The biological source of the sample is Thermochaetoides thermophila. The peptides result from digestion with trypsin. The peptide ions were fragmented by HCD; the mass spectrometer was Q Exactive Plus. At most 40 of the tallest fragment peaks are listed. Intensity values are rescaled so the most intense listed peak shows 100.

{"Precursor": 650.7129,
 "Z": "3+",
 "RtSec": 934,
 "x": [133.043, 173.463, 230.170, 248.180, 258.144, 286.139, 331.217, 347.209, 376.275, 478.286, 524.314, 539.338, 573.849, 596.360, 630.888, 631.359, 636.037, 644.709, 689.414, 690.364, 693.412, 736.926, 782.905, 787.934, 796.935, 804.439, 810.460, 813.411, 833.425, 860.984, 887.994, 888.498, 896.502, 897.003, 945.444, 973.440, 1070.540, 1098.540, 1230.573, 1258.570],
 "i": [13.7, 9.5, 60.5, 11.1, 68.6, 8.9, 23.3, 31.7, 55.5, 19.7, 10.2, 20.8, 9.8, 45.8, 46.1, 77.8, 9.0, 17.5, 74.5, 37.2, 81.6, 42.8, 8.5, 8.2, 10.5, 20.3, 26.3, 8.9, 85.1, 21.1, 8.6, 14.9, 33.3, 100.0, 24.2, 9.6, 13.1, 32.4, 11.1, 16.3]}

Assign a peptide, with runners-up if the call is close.
(+229.16)-TFPDK(+229.16)VDGQQK(+229.16) - 99%

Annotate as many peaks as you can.
b7++ (631.36), y4 (689.41), cleaved tag (230.17), y1 (376.28), y7++ (630.89), y9++ (736.93), b4 (690.36), y10++ (810.46), b1 (331.22), y5 (804.44), b2 (478.29), p-H2O+++ (644.71), b5++ (524.31), b6++ (573.85), b10++ (787.93)